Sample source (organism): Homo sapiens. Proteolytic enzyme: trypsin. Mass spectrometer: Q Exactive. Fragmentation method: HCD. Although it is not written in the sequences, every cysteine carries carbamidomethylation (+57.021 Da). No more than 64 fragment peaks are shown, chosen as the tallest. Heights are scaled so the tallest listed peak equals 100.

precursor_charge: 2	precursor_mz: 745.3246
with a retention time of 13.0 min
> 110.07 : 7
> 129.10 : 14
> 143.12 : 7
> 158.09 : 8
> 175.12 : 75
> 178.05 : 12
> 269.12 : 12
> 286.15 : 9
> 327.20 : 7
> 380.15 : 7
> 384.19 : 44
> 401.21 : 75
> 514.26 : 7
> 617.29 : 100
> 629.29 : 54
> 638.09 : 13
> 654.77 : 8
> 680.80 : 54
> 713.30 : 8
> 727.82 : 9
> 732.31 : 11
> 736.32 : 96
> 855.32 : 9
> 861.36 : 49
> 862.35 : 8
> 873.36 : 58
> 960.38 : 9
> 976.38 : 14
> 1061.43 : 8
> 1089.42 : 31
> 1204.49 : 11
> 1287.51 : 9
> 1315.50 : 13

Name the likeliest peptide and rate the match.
{"EREVDEDSEPER": "confident"}

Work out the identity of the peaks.
175.12 (y(1) +R); 401.21 (y(3) +PE); 617.29 (y(5) +SE); 732.31 (y(6) +D); 861.36 (y(7) +E); 976.38 (y(8) +D); 1204.49 (y(10) +EV); 680.80 (y(11)²⁺ +R); 286.15 (b(2) +ER); 514.26 (b(4) +EV); 629.29 (b(5) +D); 873.36 (b(7) +ED); 960.38 (b(8) +S); 1089.42 (b(9) +E); 158.09 (y(1)-NH3); 384.19 (y(3)-NH3); 269.12 (b(2)-NH3); 1061.43 (a(9)); 736.32 (p-H2O²⁺)

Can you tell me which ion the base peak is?
The annotation at m/z 617.29 is y(5), which stands for the last 5 residues (SEPER), charge 1+.